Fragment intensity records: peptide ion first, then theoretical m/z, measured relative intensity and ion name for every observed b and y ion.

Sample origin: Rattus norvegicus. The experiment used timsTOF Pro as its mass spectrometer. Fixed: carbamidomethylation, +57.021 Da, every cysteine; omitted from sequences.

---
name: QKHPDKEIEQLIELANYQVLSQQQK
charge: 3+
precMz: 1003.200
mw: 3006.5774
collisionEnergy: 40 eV
mass_to_charge: [403.230, 618.321, 618.323, 731.405, 830.473, 851.462, 886.981, 1025.534, 1121.595, 1139.097, 1235.638, 1239.155]
height: [565, 330, 530, 625, 634, 686, 643, 999, 191, 321, 521, 547]
ann: ["y3", "y5", "y10(2+)", "y6", "y7", "b14(2+)", "b15(2+)", "b17(2+)", "y9", "b19(2+)", "y10", "b21(2+)"]

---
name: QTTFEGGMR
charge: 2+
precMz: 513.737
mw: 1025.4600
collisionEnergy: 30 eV
mass_to_charge: [420.202, 549.245, 607.272, 696.313, 797.361, 898.409]
height: [656, 862, 762, 76, 999, 236]
ann: ["y4", "y5", "b5", "y6", "y7", "y8"]

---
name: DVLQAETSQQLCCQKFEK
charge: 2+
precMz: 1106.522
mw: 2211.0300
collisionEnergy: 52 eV
mass_to_charge: [423.224, 456.245, 656.325, 757.373, 972.463, 1100.522, 1240.581]
height: [544, 788, 466, 710, 233, 222, 999]
ann: ["y3", "b4", "b6", "b7", "b9", "b10", "y9"]

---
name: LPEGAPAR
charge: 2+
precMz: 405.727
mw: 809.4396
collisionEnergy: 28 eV
mass_to_charge: [211.144, 343.209, 397.208, 414.246, 471.267, 600.310, 697.363]
height: [200, 263, 103, 237, 534, 999, 486]
ann: ["b2", "y3", "b4", "y4", "y5", "y6", "y7"]

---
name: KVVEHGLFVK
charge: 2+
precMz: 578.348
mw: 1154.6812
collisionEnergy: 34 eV
mass_to_charge: [393.250, 563.355, 593.341, 700.414, 763.446, 829.457, 910.515, 928.525, 1009.583, 1027.594]
height: [999, 312, 339, 284, 559, 403, 651, 312, 367, 852]
ann: ["y3", "y5", "b5", "y6", "b7", "y7", "b8", "y8", "b9", "y9"]

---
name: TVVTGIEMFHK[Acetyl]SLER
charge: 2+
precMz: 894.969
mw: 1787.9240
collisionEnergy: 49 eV
mass_to_charge: [201.123, 300.192, 304.162, 401.239, 417.246, 458.261, 504.278, 571.345, 674.383, 700.388, 811.442, 831.428, 958.510, 978.496, 1089.551, 1115.555, 1218.594, 1285.661, 1331.678, 1388.699, 1489.747, 1588.815]
height: [309, 360, 127, 522, 563, 451, 999, 461, 426, 294, 811, 340, 786, 385, 436, 340, 441, 259, 112, 355, 299, 350]
ann: ["b2", "b3", "y2", "b4", "y3", "b5", "y4", "b6", "y5", "b7", "y6", "b8", "y7", "b9", "y8", "b10", "y9", "b11", "y10", "y11", "y12", "y13"]

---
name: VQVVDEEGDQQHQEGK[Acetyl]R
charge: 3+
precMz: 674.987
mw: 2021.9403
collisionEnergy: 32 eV
mass_to_charge: [228.134, 327.203, 398.707, 402.246, 426.271, 462.736, 526.765, 531.289, 541.298, 584.279, 612.789, 659.347, 677.311, 741.832, 796.406, 799.346, 799.383, 839.869, 848.880, 898.414, 924.465, 962.443]
height: [435, 353, 699, 229, 447, 588, 370, 253, 576, 394, 840, 441, 652, 370, 341, 488, 564, 165, 405, 999, 182, 65]
ann: ["b2", "b3", "y6(2+)", "y3", "b4", "y7(2+)", "y8(2+)", "y4", "b5", "y9(2+)", "y10(2+)", "y5", "y11(2+)", "y12(2+)", "y6", "y13(2+)", "b7", "b15(2+)", "y14(2+)", "y15(2+)", "y7", "y16(2+)"]